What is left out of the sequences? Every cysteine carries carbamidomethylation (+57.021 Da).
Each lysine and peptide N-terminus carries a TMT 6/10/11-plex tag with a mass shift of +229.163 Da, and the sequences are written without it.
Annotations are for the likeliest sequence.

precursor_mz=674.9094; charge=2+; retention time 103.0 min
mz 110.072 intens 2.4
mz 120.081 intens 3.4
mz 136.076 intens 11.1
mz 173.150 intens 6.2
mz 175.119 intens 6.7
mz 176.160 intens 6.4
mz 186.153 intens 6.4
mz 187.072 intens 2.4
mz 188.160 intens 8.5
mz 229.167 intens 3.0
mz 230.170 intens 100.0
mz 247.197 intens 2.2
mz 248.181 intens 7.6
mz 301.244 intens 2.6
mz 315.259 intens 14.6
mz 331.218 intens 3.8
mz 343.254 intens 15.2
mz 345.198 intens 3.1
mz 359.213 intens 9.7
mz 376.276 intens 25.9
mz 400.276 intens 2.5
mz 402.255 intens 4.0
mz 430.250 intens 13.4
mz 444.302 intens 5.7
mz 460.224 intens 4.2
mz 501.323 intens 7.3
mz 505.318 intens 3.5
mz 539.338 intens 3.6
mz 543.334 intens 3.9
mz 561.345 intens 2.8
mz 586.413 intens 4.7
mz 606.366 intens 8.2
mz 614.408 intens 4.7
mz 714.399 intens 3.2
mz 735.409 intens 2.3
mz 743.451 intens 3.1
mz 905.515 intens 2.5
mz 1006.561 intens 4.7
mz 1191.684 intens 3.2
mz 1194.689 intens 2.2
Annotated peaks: 230.170 [whole tag], 376.276 [y1], 343.254 [b1], 315.259 [a1], 606.366 [y3], 501.323 [b3], 444.302 [b2], 1006.561 [y7], 614.408 [b4], 586.413 [a4], 505.318 [y2], 743.451 [b5], 905.515 [y6], 735.409 [y4]
Peptide matches:
* LTGLETEK | 0.99
Modified residues: only the fixed ones; Molecular formula: C54[13C]8H107N11[15N]2O19; Calculated mass: 1347.8015 Da; Backbone bonds with an ion: 7 of 7; Observed mass: 1347.804 Da; Stretches of unproven order: none

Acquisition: Peptides were generated by digestion with trypsin. Mass spectrometer Q Exactive HF, fragmentation HCD.